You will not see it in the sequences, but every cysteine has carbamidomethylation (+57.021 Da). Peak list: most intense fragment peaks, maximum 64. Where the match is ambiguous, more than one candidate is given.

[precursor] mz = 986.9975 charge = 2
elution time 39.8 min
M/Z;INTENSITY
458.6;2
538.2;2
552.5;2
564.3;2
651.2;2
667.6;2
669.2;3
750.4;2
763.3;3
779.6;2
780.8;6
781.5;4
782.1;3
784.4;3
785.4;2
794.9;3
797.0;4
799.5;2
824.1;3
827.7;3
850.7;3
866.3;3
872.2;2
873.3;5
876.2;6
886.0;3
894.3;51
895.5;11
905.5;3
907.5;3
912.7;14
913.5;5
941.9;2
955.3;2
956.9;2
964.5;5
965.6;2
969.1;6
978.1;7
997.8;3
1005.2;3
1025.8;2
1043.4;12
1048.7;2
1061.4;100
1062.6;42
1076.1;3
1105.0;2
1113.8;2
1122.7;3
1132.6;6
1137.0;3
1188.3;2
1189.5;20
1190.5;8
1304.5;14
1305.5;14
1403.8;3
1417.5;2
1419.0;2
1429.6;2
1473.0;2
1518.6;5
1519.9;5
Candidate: IDLLTIDGAPGGTGM(+15.99)SPWR
ID confidence: 0.99
Molecular formula: C86H137N23O28S
Calculated mass: 1971.9724 Da
Error: +4.1 ppm
Intensity explained: 71%
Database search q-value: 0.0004
Order not shown by the fragments: I1-L4, G12-R19
Peaks accounted for: 907.5: y8 | 964.5: y9 | 1061.4: y10 | 1132.6: y11 | 1189.5: y12 | 1304.5: y13 | 1417.5: y14 | 1518.6: y15 | 784.4: b7 | 912.7: b9 | 1043.4: y10-H2O | 538.2: b5-H2O | 651.2: b6-H2O | 894.3: b9-H2O | 895.5: b9-H2O isotope | 913.5: b9 isotope | 965.6: y9 isotope | 1062.6: y10 isotope | 1190.5: y12 isotope | 1305.5: y13 isotope

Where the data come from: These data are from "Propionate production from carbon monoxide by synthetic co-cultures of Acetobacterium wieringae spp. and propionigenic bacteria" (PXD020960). The study covers Acetobacterium wieringae and Anaerotignum neopropionicum DSM 3847. The study asks how a synthetic co-culture of the carboxydotrophic acetogen Acetobacterium wieringae strain JM and the propionigenic Anaerotignum neopropionicum converts carbon monoxide into propionate. Co-cultures grown on CO with acetate were sampled for proteomics at the acetogenic phase (day 4) and at later propionigenic phases (days 11 and 15); gel lanes were cut into slices and measured separately. Experimental condition: strain: Acetobacterium wieringae strain JM + Anaerotignum neopropionicum DSM 3847; material: cell pellet; treatment: carbon monoxide with 20 mM acetate; medium: basal medium with 1 mM formate, 0.1 g/L yeast extract, 20 mM acetate, CO/N2/CO2 (50:30:20) headspace; time: day 4; extract: SDS lysate, in-gel trypsin digest; fraction: gel slice 2. Cleavage enzyme: trypsin. Instrument: LTQ Orbitrap, CID. Fragments were measured at unit resolution, so match them within 0.5 m/z.